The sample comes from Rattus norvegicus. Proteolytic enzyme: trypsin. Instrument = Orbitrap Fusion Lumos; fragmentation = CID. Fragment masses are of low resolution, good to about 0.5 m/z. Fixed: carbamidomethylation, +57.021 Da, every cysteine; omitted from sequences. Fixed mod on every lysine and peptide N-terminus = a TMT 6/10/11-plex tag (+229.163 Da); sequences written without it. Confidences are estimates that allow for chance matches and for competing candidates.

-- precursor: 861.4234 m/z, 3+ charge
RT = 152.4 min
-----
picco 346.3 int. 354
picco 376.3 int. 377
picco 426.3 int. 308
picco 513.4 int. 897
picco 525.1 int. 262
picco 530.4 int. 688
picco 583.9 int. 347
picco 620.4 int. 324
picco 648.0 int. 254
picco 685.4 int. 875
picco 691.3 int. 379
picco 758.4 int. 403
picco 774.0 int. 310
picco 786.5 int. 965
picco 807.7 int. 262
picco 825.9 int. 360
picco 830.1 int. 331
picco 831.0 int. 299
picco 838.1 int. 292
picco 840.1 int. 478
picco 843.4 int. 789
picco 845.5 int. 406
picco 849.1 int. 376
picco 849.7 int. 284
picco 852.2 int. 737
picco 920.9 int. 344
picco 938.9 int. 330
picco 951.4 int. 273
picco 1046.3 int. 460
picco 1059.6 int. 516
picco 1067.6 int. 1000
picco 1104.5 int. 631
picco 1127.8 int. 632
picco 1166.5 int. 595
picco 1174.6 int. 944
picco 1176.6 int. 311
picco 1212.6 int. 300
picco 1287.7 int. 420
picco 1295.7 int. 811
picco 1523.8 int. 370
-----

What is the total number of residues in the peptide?
Residue count: 19.

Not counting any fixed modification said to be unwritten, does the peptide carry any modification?
Nope.

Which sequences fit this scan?
VYGAACSEVEIDCLTGDHK, probability 0.99

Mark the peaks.
  376.3 y1
  513.4 y2
  530.4 y7++
  583.9 b9++
  620.4 b4
  648.0 b10++
  685.4 y4
  691.3 b5
  758.4 y11++
  786.5 y5
  1046.3 y17++
  1059.6 y7
  1067.6 b8
  1127.8 y18++
  1166.5 b9
  1174.6 y8
  1287.7 y9
  1295.7 b10
  1523.8 b12

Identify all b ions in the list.
b4, b5, b8, b9, b10 and b12.

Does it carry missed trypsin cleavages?
No missed sites.

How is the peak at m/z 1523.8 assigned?
The ion b12 gives the peak at m/z 1523.8; it corresponds to the first 12 residues (VYGAACSEVEID), charge 1+.